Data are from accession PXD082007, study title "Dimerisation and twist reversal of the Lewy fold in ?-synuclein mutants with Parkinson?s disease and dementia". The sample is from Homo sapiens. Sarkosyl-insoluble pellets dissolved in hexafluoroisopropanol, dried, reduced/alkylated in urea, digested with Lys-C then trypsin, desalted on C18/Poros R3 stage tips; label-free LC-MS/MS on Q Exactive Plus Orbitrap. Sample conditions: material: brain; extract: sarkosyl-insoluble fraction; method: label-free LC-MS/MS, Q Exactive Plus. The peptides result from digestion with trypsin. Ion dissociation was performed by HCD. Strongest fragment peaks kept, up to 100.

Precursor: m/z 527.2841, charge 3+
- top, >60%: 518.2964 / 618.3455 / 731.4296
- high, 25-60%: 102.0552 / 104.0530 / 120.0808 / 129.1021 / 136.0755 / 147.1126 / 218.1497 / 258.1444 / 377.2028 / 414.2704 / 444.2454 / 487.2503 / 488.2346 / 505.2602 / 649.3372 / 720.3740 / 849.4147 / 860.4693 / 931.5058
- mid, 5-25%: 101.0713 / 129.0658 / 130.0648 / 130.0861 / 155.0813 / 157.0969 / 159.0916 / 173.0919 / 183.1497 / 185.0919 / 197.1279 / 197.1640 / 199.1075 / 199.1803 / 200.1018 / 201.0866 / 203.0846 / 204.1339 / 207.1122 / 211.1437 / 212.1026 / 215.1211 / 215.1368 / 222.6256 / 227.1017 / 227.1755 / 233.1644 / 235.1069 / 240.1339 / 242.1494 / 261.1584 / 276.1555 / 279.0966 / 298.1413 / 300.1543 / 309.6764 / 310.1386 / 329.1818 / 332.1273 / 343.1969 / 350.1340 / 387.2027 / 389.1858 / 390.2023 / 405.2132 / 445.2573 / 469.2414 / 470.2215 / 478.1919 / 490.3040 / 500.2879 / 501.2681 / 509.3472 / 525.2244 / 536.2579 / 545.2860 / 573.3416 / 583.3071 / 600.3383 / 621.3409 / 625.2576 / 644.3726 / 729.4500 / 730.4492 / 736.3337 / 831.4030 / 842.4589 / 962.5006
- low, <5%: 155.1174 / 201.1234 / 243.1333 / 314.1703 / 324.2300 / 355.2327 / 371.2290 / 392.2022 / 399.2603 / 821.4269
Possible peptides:
- KEFIMAELLQTEK (prob. 0.65)
- KEFIMAELIQTEK (prob. 0.30)
These differ only by I and L, which have the same mass.
Annotated peaks under the best match:
101.07,immonium Q
102.06,immonium E
104.05,immonium M
120.08,immonium F
129.10,y1-H2O
130.09,y1-NH3
147.11,y1
173.09,internal AE-CO
199.18,internal LL-CO
201.09,internal AE
203.08,internal MA
215.14,internal EL-CO
227.18,internal LL
233.16,internal FI-CO
240.13,b2-H2O
242.15,internal LQ
243.13,internal EL
258.14,b2
261.16,internal FI
276.16,y2
309.68,y5++
314.17,internal AEL
332.13,internal MAE
343.20,internal LQT
355.23,internal LLQ
377.20,y3
387.20,b3-H2O
390.20,internal EFI
392.20,internal FIM
405.21,b3
487.25,y4-H2O
488.23,y4-NH3
490.30,a4
500.29,b4-H2O
501.27,b4-NH3
505.26,y4
518.30,b4
600.34,y5-H2O
618.35,y5
621.34,a5
649.34,b5
720.37,b6
731.43,y6
821.43,a7
831.40,b7-H2O
842.46,y7-H2O
849.41,b7
860.47,y7
931.51,y8
962.50,b8